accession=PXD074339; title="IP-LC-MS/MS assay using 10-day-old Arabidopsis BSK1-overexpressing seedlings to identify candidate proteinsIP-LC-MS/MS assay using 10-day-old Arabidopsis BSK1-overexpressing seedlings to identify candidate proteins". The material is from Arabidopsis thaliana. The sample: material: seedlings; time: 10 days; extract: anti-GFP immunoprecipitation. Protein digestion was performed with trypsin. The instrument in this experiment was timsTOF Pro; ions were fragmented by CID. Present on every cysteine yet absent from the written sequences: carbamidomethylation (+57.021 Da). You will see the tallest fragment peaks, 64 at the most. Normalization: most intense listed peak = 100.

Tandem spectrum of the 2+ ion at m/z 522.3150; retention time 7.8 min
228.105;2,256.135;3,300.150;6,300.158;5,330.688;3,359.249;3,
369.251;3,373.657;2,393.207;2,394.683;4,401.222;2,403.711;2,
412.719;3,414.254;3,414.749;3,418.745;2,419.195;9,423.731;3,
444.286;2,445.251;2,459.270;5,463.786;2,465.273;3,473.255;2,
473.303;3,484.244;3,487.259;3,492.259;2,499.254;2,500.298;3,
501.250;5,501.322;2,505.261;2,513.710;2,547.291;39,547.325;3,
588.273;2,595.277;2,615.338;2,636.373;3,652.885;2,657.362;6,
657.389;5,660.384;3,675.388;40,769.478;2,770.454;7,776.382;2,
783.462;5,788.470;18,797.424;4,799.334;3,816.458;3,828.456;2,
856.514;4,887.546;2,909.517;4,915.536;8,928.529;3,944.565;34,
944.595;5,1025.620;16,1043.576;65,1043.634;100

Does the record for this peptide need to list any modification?
Yes - deamidation on N6.

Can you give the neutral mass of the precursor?
1042.615 Da, i.e. (m/z − 1.00728) × 2.

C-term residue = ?
Lysine (K)

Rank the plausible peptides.
VGVIKN[+0.9840]REK
Chance of being right: 95%

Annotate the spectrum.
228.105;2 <n/a>,256.135;3 <n/a>,300.150;6 <n/a>,300.158;5 <n/a>,330.688;3 <n/a>,359.249;3 <n/a>,
369.251;3 <b4>,373.657;2 <n/a>,393.207;2 <n/a>,394.683;4 <n/a>,401.222;2 <n/a>,403.711;2 <n/a>,
412.719;3 <n/a>,414.254;3 <y3-H2O>,414.749;3 <n/a>,418.745;2 <n/a>,419.195;9 <n/a>,423.731;3 <n/a>,
444.286;2 <n/a>,445.251;2 <n/a>,459.270;5 <n/a>,463.786;2 <y8-H2O^2>,465.273;3 <n/a>,473.255;2 <n/a>,
473.303;3 <n/a>,484.244;3 <n/a>,487.259;3 <n/a>,492.259;2 <n/a>,499.254;2 <n/a>,500.298;3 <n/a>,
501.250;5 <n/a>,501.322;2 <n/a>,505.261;2 <n/a>,513.710;2 <n/a>,547.291;39 <y4>,547.325;3 <n/a>,
588.273;2 <n/a>,595.277;2 <n/a>,615.338;2 <n/a>,636.373;3 <n/a>,652.885;2 <n/a>,657.362;6 <n/a>,
657.389;5 <n/a>,660.384;3 <n/a>,675.388;40 <y5>,769.478;2 <n/a>,770.454;7 <y6-H2O>,776.382;2 <n/a>,
783.462;5 <n/a>,788.470;18 <y6>,797.424;4 <n/a>,799.334;3 <n/a>,816.458;3 <n/a>,828.456;2 <n/a>,
856.514;4 <n/a>,887.546;2 <y7>,909.517;4 <n/a>,915.536;8 <n/a>,928.529;3 <n/a>,944.565;34 <y8>,
944.595;5 <n/a>,1025.620;16 <n/a>,1043.576;65 <n/a>,1043.634;100 <precursor>

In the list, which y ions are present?
y4, y5, y6, y7 and y8.

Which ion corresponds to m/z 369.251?
At m/z 369.251: b4, corresponding to the first 4 residues (VGVI), charge 1+.

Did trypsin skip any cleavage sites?
2, C-terminal to K5 and R7.